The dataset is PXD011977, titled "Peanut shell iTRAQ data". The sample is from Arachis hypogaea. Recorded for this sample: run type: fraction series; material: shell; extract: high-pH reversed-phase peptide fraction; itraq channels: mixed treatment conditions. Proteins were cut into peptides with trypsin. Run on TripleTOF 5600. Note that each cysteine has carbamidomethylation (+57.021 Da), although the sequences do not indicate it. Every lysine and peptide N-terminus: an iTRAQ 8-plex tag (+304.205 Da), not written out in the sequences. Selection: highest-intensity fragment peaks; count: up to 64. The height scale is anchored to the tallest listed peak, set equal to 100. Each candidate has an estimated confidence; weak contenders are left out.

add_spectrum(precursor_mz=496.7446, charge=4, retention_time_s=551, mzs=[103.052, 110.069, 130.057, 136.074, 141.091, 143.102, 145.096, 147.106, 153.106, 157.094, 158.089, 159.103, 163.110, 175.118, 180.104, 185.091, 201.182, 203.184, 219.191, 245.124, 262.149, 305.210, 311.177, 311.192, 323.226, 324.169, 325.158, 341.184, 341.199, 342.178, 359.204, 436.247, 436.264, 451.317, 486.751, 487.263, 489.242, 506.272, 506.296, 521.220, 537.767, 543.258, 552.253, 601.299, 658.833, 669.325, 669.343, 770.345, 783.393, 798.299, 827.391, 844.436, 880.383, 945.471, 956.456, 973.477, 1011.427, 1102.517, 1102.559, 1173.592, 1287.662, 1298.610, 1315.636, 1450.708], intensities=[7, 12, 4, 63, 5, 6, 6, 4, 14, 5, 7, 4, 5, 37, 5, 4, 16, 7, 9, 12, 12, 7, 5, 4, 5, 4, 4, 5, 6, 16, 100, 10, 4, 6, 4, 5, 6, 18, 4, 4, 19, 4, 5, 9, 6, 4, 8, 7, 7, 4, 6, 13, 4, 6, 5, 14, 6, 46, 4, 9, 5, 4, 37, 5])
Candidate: MHRDEEVNYFPSR (99%)
Theoretical neutral mass: 1982.9575 Da
Protein: Catalase (Ahy_A08g037744, A0A445BRP0)
Residues: 383-395
Neutral mass: 1982.949 Da
Marked peaks:
  110.069 immonium H
  136.074 immonium Y
  158.089 y1-NH3
  175.118 y1
  180.104 y3++
  185.091 internal PS
  245.124 y2-NH3
  262.149 y2
  305.210 cleaved tag
  341.199 y3-H2O
  342.178 y3-NH3
  359.204 y3
  436.247 b1
  489.242 y4-NH3
  506.272 y4
  543.258 b6-NH3++
  601.299 b7++
  669.343 y5
  783.393 y6
  844.436 b4
  956.456 b5-NH3
  973.477 b5
  1102.517 b6
  1298.610 b8-NH3
  1315.636 b8